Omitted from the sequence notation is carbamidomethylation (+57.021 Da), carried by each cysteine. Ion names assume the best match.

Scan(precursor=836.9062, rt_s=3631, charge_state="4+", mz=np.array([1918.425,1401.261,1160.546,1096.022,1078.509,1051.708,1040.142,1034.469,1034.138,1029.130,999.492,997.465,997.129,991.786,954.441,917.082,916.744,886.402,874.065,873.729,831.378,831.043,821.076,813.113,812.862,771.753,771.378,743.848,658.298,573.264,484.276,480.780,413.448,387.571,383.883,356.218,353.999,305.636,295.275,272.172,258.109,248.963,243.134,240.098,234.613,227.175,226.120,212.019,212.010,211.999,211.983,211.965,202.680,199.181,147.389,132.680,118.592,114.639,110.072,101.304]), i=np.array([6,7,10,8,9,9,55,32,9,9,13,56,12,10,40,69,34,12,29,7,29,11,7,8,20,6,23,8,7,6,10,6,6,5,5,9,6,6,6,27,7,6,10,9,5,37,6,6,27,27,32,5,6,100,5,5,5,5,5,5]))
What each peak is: [(110.072, "Imm-H"), (199.181, "a2"), (227.175, "b2"), (240.098, "int(EQ-H2O)"), (243.134, "int(IE)"), (258.109, "int(EQ)"), (272.172, "y2"), (356.218, "b3"), (484.276, "b4"), (658.298, "y5"), (771.378, "y6"), (831.043, "y20^3"), (831.378, "y20^3 iso1"), (873.729, "y21^3"), (886.402, "y7"), (916.744, "y22^3"), (917.082, "y22^3 iso1"), (954.441, "y23^3"), (997.129, "y24^3"), (999.492, "y8"), (1040.142, "y25^3")]
Assignment: LIEQLEQGDEPWREENEHLLDLCPEPR (very likely)
Elemental formula: C144H222N40O50S
Calculated mass: 3343.5779 Da
Error: +5.3 ppm
Organism: Homo sapiens
Order not fixed by the main ion series: G8-L19, C23-E25, P26-R27

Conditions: The sample was prepared from Homo sapiens. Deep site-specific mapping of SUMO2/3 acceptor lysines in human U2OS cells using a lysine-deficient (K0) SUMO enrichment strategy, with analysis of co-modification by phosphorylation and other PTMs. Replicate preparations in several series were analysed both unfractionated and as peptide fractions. Recorded for this sample: strain: U2OS; material: cells; method: Q Exactive HF; fraction: F2. The proteins were cleaved with trypsin. The data were collected using HCD fragmentation.